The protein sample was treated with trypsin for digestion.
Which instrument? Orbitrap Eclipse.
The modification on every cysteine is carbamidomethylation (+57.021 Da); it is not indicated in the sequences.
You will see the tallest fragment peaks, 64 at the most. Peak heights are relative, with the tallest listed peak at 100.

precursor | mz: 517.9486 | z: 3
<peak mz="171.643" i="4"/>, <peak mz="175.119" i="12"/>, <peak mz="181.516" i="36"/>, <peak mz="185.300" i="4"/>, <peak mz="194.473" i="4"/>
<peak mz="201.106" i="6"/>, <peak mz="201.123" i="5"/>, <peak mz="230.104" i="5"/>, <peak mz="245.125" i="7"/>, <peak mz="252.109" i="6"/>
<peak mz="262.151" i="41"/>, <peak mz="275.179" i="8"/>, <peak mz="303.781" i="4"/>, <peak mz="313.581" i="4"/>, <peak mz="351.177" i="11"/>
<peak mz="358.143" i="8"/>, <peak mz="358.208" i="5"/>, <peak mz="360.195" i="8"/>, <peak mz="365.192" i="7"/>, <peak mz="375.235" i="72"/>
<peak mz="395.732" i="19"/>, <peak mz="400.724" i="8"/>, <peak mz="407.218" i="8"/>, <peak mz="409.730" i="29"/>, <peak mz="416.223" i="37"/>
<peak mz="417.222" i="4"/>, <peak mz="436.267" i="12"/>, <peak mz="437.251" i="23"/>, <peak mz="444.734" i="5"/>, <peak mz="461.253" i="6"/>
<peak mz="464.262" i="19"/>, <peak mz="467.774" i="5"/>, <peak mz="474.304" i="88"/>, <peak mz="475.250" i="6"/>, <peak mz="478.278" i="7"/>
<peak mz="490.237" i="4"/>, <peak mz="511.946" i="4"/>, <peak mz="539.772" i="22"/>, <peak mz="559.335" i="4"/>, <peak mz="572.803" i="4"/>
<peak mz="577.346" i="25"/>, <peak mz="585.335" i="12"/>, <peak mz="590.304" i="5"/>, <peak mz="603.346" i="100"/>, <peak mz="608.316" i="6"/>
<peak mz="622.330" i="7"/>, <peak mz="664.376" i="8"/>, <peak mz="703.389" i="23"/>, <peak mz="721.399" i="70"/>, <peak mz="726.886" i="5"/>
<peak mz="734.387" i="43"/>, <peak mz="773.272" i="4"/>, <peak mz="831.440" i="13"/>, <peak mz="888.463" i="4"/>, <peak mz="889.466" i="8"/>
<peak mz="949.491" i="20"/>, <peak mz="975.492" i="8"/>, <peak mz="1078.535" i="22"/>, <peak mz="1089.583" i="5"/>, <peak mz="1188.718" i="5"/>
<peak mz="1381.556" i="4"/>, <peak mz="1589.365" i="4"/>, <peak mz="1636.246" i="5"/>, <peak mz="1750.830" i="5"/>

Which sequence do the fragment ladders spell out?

In neutral form, the 3+ precursor at m/z 517.9486 has a mass of 1550.824 Da.

The y series is read from the C-terminus and starts from water plus a proton (19.018):
y1 175.119: +156.101 = R
y2 262.151: +87.032 = S
y3 375.235: +113.084 = L/I
y4 474.304: +99.069 = V
y5 603.346: +129.042 = E
y6 734.387: +131.041 = M
y7 831.440: +97.053 = P
y8 888.463: +57.023 = G
y9 975.492: +87.029 = S
Last y ion to MH+: 576.34 = a gap, not read here

b series, read from the N-terminus, starting from a proton (1.007):
b ion 351.177: +350.170 = a gap, not read here
b ion 464.262: +113.085 = L/I
b ion 577.346: +113.084 = L/I
b ion 664.376: +87.030 = S
b ion 721.399: +57.023 = G
b ion 949.491: +228.092 = a gap that may be D + L/I, or E + V, or M + P, or N + N (this step gives no order)
b ion 1078.535: +129.044 = E

Combined: (350.170 Da)LLSGPMEVLSR. These steps give only the mass of each gap. Leu and Ile weigh the same, so both are written L.

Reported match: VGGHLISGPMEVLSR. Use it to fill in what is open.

- VGGH: calculated 350.170, observed 350.170
Total: 1550.824 Da calculated, 1550.824 Da from the precursor.

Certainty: 99%
What each peak is: 175.12 y1 | 201.12 int IS | 245.13 y2-NH3 | 252.11 int GGH | 262.15 y2 | 351.18 b4 | 358.14 int PME | 358.21 y3-NH3 | 365.19 int GGHL | 375.24 y3 | 400.72 b9-H2O++ | 407.22 y7-H2O++ | 409.73 b9++ | 416.22 y7++ | 436.27 a5 | 444.73 y8++ | 464.26 b5 | 474.30 y4 | 475.25 b10++ | 511.95 precursor-H2O+++ | 539.77 b11++ | 559.34 b6-H2O | 577.35 b6 | 585.34 y5-H2O | 603.35 y5 | 664.38 b7 | 703.39 b8-H2O | 721.40 b8 | 726.89 y14++ | 734.39 y6 | 831.44 y7 | 888.46 y8 | 949.49 b10 | 975.49 y9 | 1078.54 b11